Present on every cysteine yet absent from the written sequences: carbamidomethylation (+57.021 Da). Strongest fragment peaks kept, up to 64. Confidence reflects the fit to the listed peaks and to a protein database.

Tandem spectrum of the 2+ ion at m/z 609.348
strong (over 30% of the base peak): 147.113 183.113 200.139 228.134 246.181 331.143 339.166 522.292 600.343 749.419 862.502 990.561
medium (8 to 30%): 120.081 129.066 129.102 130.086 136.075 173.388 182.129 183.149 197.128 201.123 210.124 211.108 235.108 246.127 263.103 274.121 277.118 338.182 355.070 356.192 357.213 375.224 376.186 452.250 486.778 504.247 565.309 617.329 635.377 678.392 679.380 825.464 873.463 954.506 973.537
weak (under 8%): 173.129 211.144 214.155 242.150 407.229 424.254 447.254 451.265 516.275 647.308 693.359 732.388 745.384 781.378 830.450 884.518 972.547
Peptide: QVQLNIFEVK
Posterior probability: 99%
Other candidates: none in contention
Chemical formula: C56H92N14O16; Theoretical neutral mass: 1216.6816 Da; Explained intensity: 72%; Cleavages seen: 8 of 9; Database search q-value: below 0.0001; Observed mass: 1216.681 Da; Residues the ladder does not order: Q1-V2
Fragment assignments: p-H2O++ (600.34), b3-NH3 (339.17), a2 (200.14), y6 (749.42), y7 (862.50), y4 (522.29), y8 (990.56), y2 (246.18), y1 (147.11), b2 (228.13), y8-NH3 (973.54), b8-H2O (954.51), b2-H2O (210.12), y1-H2O (129.10), b2-NH3 (211.11), F immonium (120.08), b6-H2O (678.39), y5 (635.38), y8-H2O++ (486.78), y3-H2O (357.21), y3 (375.22), b3-H2O (338.18), b4-NH3 (452.25), b5-H2O (565.31), y1-NH3 (130.09), b3 (356.19), b6-NH3 (679.38), internal FE (277.12), b7-H2O (825.46), internal NIFE (504.25), internal FEV (376.19), y8-H2O (972.55), internal QL (242.15), internal QL-CO (214.16), y6-NH3 (732.39), b4-H2O (451.27)

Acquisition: Fecal microbes isolated by differential centrifugation; triflic acid protein extraction, reduction, alkylation, trypsin digestion (or FP-probe streptavidin enrichment); C18 desalting; 4 h nano C18 gradient; Orbitrap Fusion DDA, MS1 120K, MS2 30K. Conditions of this sample: organism: human gut microbiota; material: fecal microbes (stool). Proteins were subjected to digestion with trypsin. MS/MS on Orbitrap Fusion, fragmentation by HCD.